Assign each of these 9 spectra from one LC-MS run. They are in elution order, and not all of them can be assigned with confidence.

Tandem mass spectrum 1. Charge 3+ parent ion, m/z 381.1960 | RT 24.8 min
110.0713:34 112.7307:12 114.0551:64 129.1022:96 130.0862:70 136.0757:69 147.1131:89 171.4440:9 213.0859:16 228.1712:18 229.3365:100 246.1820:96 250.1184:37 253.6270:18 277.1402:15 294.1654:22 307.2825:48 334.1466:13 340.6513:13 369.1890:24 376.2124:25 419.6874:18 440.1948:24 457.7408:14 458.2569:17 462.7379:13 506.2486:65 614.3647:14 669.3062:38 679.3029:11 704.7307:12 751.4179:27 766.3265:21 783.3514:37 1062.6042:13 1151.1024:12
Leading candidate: [+42.0106]-ANYHRPDVK
Confidence: firm, 98%
Modifications: acetylation on the N-terminus | Intensity explained: 65% | Bond coverage: 7 of 8 | Order taken from the database: P6-D7
Peak labels:
110.0713 imm(H)
114.0551 b1
129.1022 y1-H2O
130.0862 y1-NH3
136.0757 imm(Y)
147.1131 y1
213.0859 internal-PD
228.1712 y2-H2O
246.1820 y2
294.1654 internal-HR
334.1466 b5-NH3^2
369.1890 internal-RPD
376.2124 y6^2
440.1948 b7-NH3^2
457.7408 y7^2
458.2569 y4
506.2486 y8-NH3^2
614.3647 y5
751.4179 y6

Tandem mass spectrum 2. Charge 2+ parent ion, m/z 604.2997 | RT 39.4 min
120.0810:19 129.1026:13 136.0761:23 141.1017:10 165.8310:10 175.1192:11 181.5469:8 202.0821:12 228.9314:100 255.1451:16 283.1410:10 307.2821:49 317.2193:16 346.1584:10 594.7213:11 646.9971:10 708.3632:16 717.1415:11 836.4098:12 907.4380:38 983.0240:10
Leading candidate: GGSVAQDFELGK
Confidence: good, 90%
Modifications: none | Intensity explained: 33% | Bond coverage: 5 of 11 | Order taken from the database: G1-S3, D7-E9, L10-K12
Peak labels:
120.0810 imm(F)
129.1026 y1-H2O
202.0821 b3
283.1410 b4-H2O
317.2193 y3
708.3632 y6
836.4098 y7
907.4380 y8

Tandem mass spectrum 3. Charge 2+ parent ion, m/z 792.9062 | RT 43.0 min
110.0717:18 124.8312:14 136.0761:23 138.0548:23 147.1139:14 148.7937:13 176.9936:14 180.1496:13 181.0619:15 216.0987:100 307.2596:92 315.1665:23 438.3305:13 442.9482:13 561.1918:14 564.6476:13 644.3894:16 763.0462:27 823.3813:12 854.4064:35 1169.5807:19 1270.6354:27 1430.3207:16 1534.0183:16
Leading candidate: SQVTTTIAEAC[+57.0215]LYK
Confidence: fair, 75%
Peak labels:
136.0761 imm(Y)
147.1139 y1
216.0987 b2
315.1665 b3
854.4064 y7
1169.5807 y10
1270.6354 y11

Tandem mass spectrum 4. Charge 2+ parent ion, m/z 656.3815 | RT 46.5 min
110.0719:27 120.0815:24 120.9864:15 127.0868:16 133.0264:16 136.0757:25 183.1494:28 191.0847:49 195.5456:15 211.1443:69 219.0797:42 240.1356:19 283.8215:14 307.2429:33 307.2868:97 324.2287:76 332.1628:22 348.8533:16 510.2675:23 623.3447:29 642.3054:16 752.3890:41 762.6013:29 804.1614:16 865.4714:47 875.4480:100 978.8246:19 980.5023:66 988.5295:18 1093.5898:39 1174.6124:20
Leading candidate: LPLLPSGADTLSK
Confidence: fair, 70%
Peak labels:
183.1494 a2
211.1443 b2
324.2287 b3
875.4480 y9
988.5295 y10

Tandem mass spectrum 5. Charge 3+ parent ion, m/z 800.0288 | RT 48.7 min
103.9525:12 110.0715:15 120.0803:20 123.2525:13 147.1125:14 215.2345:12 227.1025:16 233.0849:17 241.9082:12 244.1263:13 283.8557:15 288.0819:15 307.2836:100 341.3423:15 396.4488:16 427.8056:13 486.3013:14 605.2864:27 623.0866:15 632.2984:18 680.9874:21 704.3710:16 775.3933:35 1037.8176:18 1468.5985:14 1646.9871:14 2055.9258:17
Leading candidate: not identified

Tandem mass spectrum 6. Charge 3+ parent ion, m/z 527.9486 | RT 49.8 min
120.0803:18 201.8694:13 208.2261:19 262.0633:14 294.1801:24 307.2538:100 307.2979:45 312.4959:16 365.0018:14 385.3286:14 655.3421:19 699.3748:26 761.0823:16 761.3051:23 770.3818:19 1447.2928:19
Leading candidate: ERIVSNLDVFDFK
Confidence: good, 90%
Modifications: none | Intensity explained: 27% | Bond coverage: 4 of 12 | Order taken from the database: E1-N6, V9-D11, F12-K13
Peak labels:
120.0803 imm(F)
294.1801 y2
655.3421 y5
699.3748 b6
770.3818 y6

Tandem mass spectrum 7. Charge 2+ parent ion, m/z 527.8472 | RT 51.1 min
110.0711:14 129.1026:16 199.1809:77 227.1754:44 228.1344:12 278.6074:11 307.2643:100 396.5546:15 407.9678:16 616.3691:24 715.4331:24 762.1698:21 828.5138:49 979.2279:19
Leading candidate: LLLVQEVLK
Confidence: good, 90%
Modifications: none | Intensity explained: 56% | Bond coverage: 3 of 8 | Order taken from the database: Q5-K9
Peak labels:
129.1026 y1-H2O
199.1809 a2
227.1754 b2
228.1344 internal-VQ
616.3691 y5
715.4331 y6
828.5138 y7

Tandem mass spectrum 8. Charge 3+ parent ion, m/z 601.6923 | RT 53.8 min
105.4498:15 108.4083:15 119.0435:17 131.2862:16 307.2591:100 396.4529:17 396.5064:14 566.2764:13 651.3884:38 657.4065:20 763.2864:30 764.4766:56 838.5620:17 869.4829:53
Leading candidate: RNPLGLLVAPDLQGLAR
Confidence: good, 90%
Modifications: none | Intensity explained: 39% | Bond coverage: 4 of 16 | Order taken from the database: R1-L6, V8-A9, P10-D11, L12-R17
Peak labels:
651.3884 b6
657.4065 y6
764.4766 b7
869.4829 y8

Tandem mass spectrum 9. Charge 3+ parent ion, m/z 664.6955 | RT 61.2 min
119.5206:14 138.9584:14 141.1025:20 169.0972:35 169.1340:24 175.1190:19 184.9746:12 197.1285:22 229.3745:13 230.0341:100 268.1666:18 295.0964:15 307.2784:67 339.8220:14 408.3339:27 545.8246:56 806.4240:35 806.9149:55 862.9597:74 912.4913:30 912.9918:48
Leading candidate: APVLGYWDIRGLAEYIR
Confidence: good, 90%
Modifications: none | Intensity explained: 54% | Bond coverage: 5 of 16 | Order taken from the database: A1-P2, G5-D8, I9-I16
Peak labels:
141.1025 a2
169.0972 b2
169.1340 internal-PV-CO
175.1190 y1
197.1285 internal-PV
268.1666 b3
545.8246 y9^2
806.4240 y13^2
862.9597 y14^2
912.4913 y15^2
912.9918 y15^2+i

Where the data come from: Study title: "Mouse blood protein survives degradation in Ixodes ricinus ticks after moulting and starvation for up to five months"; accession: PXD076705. Taxon: Ixodes ricinus. The study asks whether mouse blood proteins taken up by Ixodes ricinus larvae persist through moulting into nymphs and during later starvation, which is relevant to alpha-Gal sensitisation by ticks. Larvae were fed on mice and moulted into nymphs, and pooled nymphs were analysed at 0, 10 and 20 weeks of starvation. Unfed larvae served as the negative control. Sample details: material: whole tick protein extract (pooled ticks). Protein digestion was performed with trypsin. Fragmentation by HCD; spectra measured on Q Exactive HF.